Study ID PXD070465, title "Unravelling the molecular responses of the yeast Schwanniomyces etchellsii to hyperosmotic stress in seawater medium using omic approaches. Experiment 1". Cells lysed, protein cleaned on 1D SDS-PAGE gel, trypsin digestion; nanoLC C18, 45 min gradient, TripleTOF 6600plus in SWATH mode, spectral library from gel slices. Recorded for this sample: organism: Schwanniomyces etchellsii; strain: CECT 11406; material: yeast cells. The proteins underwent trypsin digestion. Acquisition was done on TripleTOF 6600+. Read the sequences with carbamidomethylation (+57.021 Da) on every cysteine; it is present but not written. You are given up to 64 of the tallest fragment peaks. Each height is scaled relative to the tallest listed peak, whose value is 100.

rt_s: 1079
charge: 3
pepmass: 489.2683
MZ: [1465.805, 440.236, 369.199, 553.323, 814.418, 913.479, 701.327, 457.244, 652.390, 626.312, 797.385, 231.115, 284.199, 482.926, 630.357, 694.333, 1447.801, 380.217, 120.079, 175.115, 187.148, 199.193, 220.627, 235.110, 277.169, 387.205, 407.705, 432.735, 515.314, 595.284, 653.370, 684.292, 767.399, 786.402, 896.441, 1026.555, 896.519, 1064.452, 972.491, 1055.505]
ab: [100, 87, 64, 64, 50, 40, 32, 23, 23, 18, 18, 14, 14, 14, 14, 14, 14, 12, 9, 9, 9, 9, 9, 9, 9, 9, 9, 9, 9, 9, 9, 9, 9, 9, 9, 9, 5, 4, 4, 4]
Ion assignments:
y4: 440.236
y3: 369.199
y5: 553.323
b7: 814.418
b8: 913.479
b6: 701.327
b8^2: 457.244
y6: 652.390
b7-NH3: 797.385
a2: 231.115
internal VIA: 284.199
Imm-F: 120.079
y5^2: 277.169
b3: 387.205
b7^2: 407.705
b6-NH3: 684.292
b8-NH3: 896.441
b9: 1026.555
Possible peptides:
  [-17.0265]-QFKEQGLVIAGHR (0.99)
PTMs: cyclisation to pyroglutamate on the N-terminus; Measured neutral mass: 1464.783 Da